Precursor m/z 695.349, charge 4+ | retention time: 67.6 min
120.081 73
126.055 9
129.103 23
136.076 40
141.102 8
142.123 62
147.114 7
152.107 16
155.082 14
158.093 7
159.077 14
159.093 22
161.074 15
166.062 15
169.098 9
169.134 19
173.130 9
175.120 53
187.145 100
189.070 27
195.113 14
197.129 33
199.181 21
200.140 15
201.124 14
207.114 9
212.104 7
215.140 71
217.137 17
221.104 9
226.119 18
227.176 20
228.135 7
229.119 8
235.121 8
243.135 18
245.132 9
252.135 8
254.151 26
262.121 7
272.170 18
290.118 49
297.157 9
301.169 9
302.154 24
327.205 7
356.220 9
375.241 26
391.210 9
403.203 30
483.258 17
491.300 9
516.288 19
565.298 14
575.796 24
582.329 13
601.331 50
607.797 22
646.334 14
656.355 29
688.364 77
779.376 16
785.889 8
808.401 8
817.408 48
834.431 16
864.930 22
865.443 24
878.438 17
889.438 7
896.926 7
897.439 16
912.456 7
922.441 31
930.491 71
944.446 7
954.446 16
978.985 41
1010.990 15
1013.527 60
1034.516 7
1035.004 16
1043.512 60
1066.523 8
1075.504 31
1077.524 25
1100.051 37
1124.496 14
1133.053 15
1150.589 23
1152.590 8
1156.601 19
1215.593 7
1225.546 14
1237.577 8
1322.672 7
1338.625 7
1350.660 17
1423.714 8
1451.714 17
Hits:
1. ITGMLLEIDNSELLHM[Oxidation]LESPESLR and a sodium ion in place of a proton (+21.982 Da), position not fixed by the fragments [90%]
Neutral mass: 2777.367 Da
Explained peaks: y1-NH3 158.093, y1 175.120, a2 187.145, b2-H2O 197.129, b2 215.140, b3-H2O 254.151, internal-TGM 290.118, y5(2+) 301.169, internal-GML 302.154, internal-LLE 356.220, y3 375.241, b4 403.203, b5 516.288, y10-CH4SO(2+) 575.796, y5 601.331, y10(2+) 607.797, y6 688.364, y7 817.408, y15-CH4SO(2+) 864.930, y15(2+) 896.926, y16-CH4SO(2+) 922.441, y8 930.491, y16(2+) 954.446, y17-CH4SO(2+) 978.985, y17(2+) 1010.990, y9-CH4SO 1013.527, y18-CH4SO(2+) 1043.512, y18(2+) 1075.504, y9 1077.524, y10-CH4SO 1150.589, b22-NH3(2+) 1237.577, b12 1338.625, y12-NH3 1423.714, b13 1451.714

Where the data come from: Origin (species): Homo sapiens. Sample details: strain: HEK293T; material: cells; genotype: Flag-YAP with HA-TAK1 overexpression; extract: anti-Flag immunoprecipitate (YAP). For digestion, trypsin was used. Peptides were fragmented with HCD and the spectra were recorded on LTQ Orbitrap Elite.